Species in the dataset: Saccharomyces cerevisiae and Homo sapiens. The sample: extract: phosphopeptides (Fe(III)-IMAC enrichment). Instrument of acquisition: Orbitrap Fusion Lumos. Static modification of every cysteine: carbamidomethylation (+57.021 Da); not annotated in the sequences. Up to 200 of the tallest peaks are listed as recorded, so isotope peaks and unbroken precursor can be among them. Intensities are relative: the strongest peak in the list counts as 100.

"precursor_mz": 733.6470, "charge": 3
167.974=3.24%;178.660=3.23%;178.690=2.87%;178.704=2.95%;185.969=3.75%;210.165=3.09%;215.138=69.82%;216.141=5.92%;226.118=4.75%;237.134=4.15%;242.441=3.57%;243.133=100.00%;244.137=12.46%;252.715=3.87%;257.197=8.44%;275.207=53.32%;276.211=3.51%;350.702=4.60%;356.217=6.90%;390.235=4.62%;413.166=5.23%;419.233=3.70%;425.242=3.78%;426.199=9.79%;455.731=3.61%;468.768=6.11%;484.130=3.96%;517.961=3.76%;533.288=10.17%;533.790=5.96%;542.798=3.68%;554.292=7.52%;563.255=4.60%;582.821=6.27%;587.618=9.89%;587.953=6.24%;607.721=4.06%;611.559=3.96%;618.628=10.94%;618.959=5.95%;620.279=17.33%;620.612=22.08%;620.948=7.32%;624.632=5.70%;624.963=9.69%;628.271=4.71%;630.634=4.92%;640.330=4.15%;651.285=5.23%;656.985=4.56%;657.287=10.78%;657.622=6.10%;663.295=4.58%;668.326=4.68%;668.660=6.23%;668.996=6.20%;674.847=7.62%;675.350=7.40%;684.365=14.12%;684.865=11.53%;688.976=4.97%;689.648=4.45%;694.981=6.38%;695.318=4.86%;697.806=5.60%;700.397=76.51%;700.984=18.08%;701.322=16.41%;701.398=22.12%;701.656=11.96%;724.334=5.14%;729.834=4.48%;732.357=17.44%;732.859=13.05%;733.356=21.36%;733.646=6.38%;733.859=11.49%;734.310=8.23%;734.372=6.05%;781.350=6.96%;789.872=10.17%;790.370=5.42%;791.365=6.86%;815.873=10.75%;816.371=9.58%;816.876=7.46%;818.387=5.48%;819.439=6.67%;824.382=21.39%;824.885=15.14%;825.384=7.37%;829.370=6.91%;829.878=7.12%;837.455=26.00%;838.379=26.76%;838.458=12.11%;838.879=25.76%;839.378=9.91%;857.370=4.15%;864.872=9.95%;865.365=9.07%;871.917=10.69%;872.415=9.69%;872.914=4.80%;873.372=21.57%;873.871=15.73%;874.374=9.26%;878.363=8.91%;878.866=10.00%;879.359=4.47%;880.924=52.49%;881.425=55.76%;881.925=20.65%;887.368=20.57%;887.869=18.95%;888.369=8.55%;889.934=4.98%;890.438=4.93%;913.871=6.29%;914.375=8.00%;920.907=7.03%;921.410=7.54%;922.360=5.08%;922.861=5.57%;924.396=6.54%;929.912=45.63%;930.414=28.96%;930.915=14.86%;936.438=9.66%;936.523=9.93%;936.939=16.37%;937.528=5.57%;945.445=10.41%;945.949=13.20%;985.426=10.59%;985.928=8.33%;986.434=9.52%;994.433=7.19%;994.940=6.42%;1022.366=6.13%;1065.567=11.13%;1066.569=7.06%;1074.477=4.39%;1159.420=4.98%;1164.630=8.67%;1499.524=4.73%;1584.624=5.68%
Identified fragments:
  215.138 a2
  216.141 a2 13C
  237.134 VH internal
  243.133 b2
  244.137 b2 13C
  257.197 y2-H2O
  275.207 y2
  276.211 y2 13C
  350.702 y6++
  356.217 b3
  390.235 y3
  419.233 y7++
  425.242 b4-H3PO4
  426.199 PNVD internal
  468.768 y8++
  533.288 y9++
  533.790 y9++ 13C
  554.292 PNVDK internal
  582.821 y10++
  640.330 y11++
  674.847 y12-H3PO4++
  675.350 y12-H3PO4++ 13C
  700.397 y6
  700.984 precursor-H3PO4+++
  701.322 precursor-H3PO4+++ 13C
  701.398 y6 13C
  701.656 precursor-H3PO4+++ 13C2
  733.646 precursor+++
  781.350 y13++
  789.872 y14-H3PO4++
  790.370 y14-H3PO4++ 13C
  819.439 y7-H2O
  837.455 y7
  838.458 y7 13C
  873.372 y15-H3PO4++
  873.871 y15-H3PO4++ 13C
  874.374 y15-H3PO4++ 13C2
  913.871 b16-H3PO4++
  914.375 b16-H3PO4++ 13C
  922.360 y15++
  922.861 y15++ 13C
  929.912 y16-H3PO4++
  930.414 y16-H3PO4++ 13C
  930.915 y16-H3PO4++ 13C2
  936.523 y8
  937.528 y8 13C
  994.433 y17-H3PO4++
  994.940 y17-H3PO4++ 13C
  1065.567 y9
  1066.569 y9 13C
  1164.630 y10
  1499.524 b12
Best candidate: IELS[+79.9663]DDS[+79.9663]DVEVHPNVDKK
Estimated confidence: very strong, 99%
Theoretical neutral mass: 2197.9181 Da
Precursor error: +0.5 ppm
Share of listed intensity explained: 47%
Bonds covered: 11 of 17
Measured neutral mass: 2197.919 Da